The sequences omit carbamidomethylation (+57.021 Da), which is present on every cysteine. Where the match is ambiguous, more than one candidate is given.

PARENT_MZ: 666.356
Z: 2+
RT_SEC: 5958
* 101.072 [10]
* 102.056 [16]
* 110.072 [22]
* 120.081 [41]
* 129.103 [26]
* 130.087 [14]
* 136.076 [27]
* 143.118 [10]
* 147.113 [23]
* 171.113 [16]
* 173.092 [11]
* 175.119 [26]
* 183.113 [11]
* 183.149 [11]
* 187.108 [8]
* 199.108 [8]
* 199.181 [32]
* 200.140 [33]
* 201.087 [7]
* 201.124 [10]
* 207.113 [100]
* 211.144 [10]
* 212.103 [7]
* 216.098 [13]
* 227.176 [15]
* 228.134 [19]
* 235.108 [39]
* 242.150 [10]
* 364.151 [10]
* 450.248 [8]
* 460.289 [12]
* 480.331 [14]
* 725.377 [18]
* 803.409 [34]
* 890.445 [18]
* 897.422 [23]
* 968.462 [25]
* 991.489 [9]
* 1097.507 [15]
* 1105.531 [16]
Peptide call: LLNTSPMDITAR (almost certain, 99%)
Formula: C56H98N16O19S | Calculated monoisotopic mass: 1330.6915 Da | Backbone bonds with an ion: 6 of 11 | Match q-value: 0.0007 | Order not fixed by the main ion series: P6-D8, I9-A11
Peaks accounted for:
- 175.119: y1 +R
- 460.289: y4 +ITA
- 803.409: y7 +PMD
- 890.445: y8 +S
- 991.489: y9 +T
- 1105.531: y10 +N
- 227.176: b2 +LL
- 199.181: a2
Likely interfering peptide: SFEAGDFQQFR, charge 2, m/z 666.30; its peaks: b2 235.108, b3 364.151, y3 450.248, y5 725.377, y7 897.422, y8 968.462, y9 1097.507

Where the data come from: Species listed for the study: Caenorhabditis elegans and Homo sapiens. Protease: trypsin. Instrument used: Q Exactive HF. Fragmentation used: HCD.